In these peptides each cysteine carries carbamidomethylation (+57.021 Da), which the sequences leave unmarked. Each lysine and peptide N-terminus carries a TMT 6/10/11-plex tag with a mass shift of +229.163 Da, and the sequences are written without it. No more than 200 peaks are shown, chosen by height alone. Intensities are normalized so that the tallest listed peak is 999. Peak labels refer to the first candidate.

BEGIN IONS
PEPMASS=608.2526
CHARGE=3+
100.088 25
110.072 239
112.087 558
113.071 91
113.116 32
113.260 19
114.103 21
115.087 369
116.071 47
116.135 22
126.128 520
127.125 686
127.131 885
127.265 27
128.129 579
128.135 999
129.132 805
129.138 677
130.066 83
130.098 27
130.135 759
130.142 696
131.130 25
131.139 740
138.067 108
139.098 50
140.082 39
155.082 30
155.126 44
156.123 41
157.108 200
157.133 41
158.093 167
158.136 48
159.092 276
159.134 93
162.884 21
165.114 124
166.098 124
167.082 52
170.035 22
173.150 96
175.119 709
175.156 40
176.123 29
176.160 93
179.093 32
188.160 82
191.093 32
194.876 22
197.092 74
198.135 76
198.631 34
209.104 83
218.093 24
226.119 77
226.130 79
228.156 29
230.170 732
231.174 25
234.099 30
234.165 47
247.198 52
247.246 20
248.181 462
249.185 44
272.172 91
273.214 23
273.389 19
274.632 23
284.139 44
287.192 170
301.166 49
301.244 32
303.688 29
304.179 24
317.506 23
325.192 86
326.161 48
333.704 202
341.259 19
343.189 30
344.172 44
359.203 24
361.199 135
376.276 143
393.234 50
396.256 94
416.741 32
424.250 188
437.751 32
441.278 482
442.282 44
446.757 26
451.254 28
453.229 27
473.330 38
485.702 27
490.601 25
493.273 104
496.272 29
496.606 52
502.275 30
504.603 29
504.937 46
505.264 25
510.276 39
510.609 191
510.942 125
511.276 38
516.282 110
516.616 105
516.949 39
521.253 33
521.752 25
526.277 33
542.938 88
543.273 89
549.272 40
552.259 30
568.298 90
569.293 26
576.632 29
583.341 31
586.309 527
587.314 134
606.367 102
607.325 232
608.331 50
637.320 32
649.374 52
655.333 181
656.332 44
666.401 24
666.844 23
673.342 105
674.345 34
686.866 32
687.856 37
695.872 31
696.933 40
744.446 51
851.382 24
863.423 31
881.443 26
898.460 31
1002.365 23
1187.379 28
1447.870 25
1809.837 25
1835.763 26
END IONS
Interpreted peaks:
ion	m/z
y1	175.12
y2	361.20
y4	586.31
b1	287.19
b2	424.25
y1-H2O	157.11
y1-NH3	158.09
y2-H2O	343.19
y2-NH3	344.17
y4-H2O	568.30
y5-H3PO4	655.33
b3-H3PO4	493.27
b4-H3PO4	649.37
b4-H3PO4(2+)	325.19
a2	396.26
H immonium	110.07
R-NH3 immonium	112.09
W immonium	159.09
whole tag	230.17
reporter	126.13
reporter	127.13
reporter	127.13
reporter	128.13
reporter	128.14
reporter	129.13
reporter	129.14
reporter	130.14
reporter	130.14
reporter	131.13
reporter	131.14
y1+i	176.12
whole tag+i	231.17
y4-H2O+i	569.29
y4+i	587.31
y5-H3PO4+i	656.33
Sequence: GHS[Phospho]RS[Phospho]RS[Phospho]PQWR, probability 99%
Modified residues: phosphorylation on S3, phosphorylation on S5 and phosphorylation on S7
Theoretical neutral mass: 1821.7429 Da
Precursor mass error: -3.8 ppm
Matched intensity: 63%
Source protein: Serine/arginine repetitive matrix protein 2 (SRRM2, Q9UQ35)
Protein positions: 504-514
Taxon: Homo sapiens
Observed mass: 1821.736 Da
Stretches of unproven order: S3-S7, P8-Q9

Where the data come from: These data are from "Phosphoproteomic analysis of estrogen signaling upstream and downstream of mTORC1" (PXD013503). The origin of the sample is Homo sapiens. Cells digested with trypsin, TMT-labelled, phosphopeptide-enriched and fractionated; LC-MS/MS on a Q Exactive. Sample conditions: strain: MCF-7; material: cells; mixed conditions: estrogen; estrogen plus rapamycin. Instrument: Q Exactive.